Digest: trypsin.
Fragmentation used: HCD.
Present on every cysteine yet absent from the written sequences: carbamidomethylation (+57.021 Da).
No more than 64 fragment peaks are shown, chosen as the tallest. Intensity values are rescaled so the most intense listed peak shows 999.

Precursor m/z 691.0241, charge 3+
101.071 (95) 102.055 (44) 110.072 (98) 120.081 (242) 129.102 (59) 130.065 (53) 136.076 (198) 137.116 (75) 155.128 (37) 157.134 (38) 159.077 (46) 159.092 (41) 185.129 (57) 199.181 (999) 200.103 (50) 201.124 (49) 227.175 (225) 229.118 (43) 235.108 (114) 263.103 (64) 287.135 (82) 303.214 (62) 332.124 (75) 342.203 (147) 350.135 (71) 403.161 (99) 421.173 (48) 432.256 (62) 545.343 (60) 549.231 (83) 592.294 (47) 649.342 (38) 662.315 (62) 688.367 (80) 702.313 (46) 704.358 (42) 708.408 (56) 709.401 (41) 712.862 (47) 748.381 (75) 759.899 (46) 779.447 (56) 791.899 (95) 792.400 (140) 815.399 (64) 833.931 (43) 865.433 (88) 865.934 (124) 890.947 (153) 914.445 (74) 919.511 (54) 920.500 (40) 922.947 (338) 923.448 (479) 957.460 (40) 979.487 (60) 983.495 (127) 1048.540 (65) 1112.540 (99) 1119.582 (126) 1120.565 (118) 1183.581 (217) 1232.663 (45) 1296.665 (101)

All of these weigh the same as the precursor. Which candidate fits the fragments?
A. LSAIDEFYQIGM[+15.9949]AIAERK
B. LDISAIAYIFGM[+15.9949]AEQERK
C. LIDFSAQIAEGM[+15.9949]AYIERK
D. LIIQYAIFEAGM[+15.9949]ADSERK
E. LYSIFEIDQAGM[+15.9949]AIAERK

C fits best.

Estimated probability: 99%
Ions assigned: immonium Q 101.071, immonium E 102.055, immonium F 120.081, y1-H2O 129.102, immonium Y 136.076, IA-CO internal 157.134, SA internal 159.077, IA internal 185.129, a2 199.181, AQ internal 200.103, ID-CO internal 201.124, b2 227.175, ID internal 229.118, FS internal 235.108, DF internal 263.103, SAQ internal 287.135, y2 303.214, DFS-H2O internal 332.124, b3 342.203, DFS internal 350.135, DFSA internal 421.173, y3 432.256, y4 545.343, y10^2+ 592.294, y12-NH3^2+ 704.358, y5 708.408, y12^2+ 712.862, y13^2+ 748.381, y14-CH4SO^2+ 759.899, y6 779.447, y14^2+ 791.899, y14^2+ iso1 792.400, y15^2+ 865.433, y15^2+ iso1 865.934, y16-CH4SO^2+ 890.947, y16-NH3^2+ 914.445, y16^2+ 922.947, y16^2+ iso1 923.448, y17^2+ 979.487, y8 983.495, y9-CH4SO 1048.540, y9 1112.540, y10-CH4SO 1119.582, y10 1183.581, y11-CH4SO 1232.663, y11 1296.665